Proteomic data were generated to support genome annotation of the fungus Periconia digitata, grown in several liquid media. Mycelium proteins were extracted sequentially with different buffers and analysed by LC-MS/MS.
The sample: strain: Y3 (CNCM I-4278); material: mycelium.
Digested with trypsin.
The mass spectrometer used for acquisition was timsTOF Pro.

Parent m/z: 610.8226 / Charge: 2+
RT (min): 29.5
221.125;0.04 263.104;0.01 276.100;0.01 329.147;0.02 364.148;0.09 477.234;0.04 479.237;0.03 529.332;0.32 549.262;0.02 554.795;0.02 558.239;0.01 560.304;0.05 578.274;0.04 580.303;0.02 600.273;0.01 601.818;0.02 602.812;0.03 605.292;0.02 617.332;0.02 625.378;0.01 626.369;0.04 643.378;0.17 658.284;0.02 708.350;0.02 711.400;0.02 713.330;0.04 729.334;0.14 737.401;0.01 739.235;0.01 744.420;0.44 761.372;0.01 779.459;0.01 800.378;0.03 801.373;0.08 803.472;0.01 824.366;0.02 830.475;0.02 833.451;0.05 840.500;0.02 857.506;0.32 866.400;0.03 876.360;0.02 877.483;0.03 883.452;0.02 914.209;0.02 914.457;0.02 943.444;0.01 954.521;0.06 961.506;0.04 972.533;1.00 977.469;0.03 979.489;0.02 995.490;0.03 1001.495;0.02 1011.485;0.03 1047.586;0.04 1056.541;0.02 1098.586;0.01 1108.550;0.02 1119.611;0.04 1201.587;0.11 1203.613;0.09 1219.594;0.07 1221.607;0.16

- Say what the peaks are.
  529.332 → y5
643.378 → y6 +N
744.420 → y7 +T
857.506 → y8 +L
972.533 → y9 +D
1119.611 → y10 +F
560.304 → y10^2
364.148 → b3 +TFD
477.234 → b4 +L
578.274 → b5 +T
954.521 → y9-H2O
943.444 → b9-H2O
1056.541 → b10-H2O
221.125 → a2
601.818 → p-H2O^2
263.104 → FD internal

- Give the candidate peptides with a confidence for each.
  TFDLTNPATLK, near certain, 99%